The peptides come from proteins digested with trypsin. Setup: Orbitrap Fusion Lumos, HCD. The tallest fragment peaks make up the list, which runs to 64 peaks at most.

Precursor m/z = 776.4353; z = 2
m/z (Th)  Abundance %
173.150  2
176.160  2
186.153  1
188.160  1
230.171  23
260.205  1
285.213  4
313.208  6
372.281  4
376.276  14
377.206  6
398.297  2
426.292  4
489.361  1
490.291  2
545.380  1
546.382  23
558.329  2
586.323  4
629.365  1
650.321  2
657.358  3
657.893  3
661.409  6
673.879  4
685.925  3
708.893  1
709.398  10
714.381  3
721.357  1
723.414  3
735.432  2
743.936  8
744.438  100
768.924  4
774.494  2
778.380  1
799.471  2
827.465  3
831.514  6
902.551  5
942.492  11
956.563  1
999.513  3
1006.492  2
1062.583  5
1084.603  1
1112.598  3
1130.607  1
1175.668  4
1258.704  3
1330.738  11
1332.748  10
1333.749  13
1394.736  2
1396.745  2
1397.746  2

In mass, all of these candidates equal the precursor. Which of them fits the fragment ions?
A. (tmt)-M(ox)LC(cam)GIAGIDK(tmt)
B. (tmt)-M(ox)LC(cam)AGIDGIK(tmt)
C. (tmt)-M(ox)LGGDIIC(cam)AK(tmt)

Option B, (tmt)-M(ox)LC(cam)AGIDGIK(tmt).

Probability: 0.99
Peak identities: 230.171 intact tag; 376.276 y1; 377.206 b1; 426.292 b2-64; 489.361 y2; 490.291 b2; 546.382 y3; 586.323 b3-64; 650.321 b3; 657.358 b4-64; 661.409 y4; 714.381 b5-64; 721.357 b4; 744.438 prec-64^2; 774.494 y5; 778.380 b5; 827.465 b6-64; 831.514 y6; 902.551 y7; 942.492 b7-64; 999.513 b8-64; 1006.492 b7; 1062.583 y8; 1112.598 b9-64; 1175.668 y9